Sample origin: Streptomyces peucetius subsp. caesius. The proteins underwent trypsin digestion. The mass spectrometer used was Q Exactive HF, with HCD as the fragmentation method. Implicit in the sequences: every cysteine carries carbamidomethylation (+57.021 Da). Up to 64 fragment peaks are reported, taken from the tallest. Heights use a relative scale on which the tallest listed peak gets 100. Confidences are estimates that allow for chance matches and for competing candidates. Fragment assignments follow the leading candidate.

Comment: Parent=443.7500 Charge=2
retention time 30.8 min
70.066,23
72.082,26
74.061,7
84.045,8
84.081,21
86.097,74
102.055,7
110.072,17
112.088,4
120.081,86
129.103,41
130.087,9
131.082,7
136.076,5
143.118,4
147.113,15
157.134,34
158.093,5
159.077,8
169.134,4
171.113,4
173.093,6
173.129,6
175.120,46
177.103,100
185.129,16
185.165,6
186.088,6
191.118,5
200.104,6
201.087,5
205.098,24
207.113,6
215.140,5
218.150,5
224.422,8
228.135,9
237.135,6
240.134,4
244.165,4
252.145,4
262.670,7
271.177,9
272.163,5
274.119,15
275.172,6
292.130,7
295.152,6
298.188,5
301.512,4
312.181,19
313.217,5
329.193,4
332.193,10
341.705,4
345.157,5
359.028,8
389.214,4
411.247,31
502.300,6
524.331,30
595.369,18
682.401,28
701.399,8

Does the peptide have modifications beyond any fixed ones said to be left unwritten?
No modification to report.

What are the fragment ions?
175.12 y1, 312.18 y2, 411.25 y3, 524.33 y4, 262.67 y4(2+), 595.37 y5, 298.19 y5(2+), 682.40 y6, 341.71 y6(2+), 205.10 b2, 292.13 b3, 158.09 y1-NH3, 295.15 y2-NH3, 274.12 b3-H2O, 345.16 b4-H2O, 177.10 a2, 131.08 int SA-CO, 157.13 int AL-CO, 159.08 int SA, 185.13 int AL, 237.14 int VH, 272.16 int SAL, 72.08 immonium V, 86.10 immonium L/I, 110.07 immonium H, 112.09 immonium R-NH3, 120.08 immonium F

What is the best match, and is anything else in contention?
- GFSALVHR (0.99)

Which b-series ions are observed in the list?
b2 and b3.

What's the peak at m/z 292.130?
m/z 292.130 is labelled b3, which refers to the first 3 residues (GFS), charge 1+.